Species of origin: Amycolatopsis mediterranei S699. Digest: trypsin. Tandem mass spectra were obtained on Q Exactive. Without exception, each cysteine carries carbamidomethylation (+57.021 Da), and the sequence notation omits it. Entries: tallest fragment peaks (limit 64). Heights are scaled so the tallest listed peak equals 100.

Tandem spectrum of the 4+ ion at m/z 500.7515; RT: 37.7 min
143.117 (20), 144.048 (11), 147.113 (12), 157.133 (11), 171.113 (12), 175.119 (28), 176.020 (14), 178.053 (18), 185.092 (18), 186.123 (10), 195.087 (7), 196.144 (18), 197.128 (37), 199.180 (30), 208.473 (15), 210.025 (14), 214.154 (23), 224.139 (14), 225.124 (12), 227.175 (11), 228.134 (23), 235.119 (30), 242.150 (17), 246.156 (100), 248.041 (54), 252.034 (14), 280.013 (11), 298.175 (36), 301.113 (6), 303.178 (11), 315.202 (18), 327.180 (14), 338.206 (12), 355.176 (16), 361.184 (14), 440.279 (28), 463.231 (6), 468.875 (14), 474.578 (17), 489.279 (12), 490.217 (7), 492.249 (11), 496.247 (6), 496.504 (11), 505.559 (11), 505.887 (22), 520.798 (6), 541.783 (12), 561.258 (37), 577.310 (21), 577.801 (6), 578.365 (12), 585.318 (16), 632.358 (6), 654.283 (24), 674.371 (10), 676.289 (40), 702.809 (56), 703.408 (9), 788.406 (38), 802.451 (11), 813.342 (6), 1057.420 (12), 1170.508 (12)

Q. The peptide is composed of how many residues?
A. A total of 17 residues.

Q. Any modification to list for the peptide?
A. The answer is no.

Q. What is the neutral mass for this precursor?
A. 1998.977 Da, from (m/z − 1.00728) × 4.

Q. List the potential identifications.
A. {"QLLLQPHLDEHDAEDAR": 0.99}

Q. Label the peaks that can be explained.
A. 175.119 (y1); 199.180 (internal LL-28); 214.154 (a2); 224.139 (b2-18); 225.124 (b2-17); 227.175 (internal LL); 235.119 (internal PH); 242.150 (b2); 246.156 (y2); 338.206 (b3-17); 361.184 (y3); 463.231 (internal PHLD); 468.875 (y12^3+); 496.247 (parent-18^4+); 520.798 (b9-18^2+); 561.258 (y5); 578.365 (b5-18); 585.318 (b10-18^2+); 654.283 (y11^2+); 676.289 (y6); 702.809 (y12^2+); 813.342 (y7); 1057.420 (y9); 1170.508 (y10)

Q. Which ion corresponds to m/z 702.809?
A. m/z 702.809: y12^2+, the last 12 residues (PHLDEHDAEDAR), charge 2+.

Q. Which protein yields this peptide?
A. non-specific serine/threonine protein kinase (RAM_04045, A0A9R0NRK0), residues 42 to 58.

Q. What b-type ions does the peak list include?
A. b2.

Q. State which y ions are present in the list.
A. y1, y2, y3, y5, y6, y7, y9, y10, y11 and y12.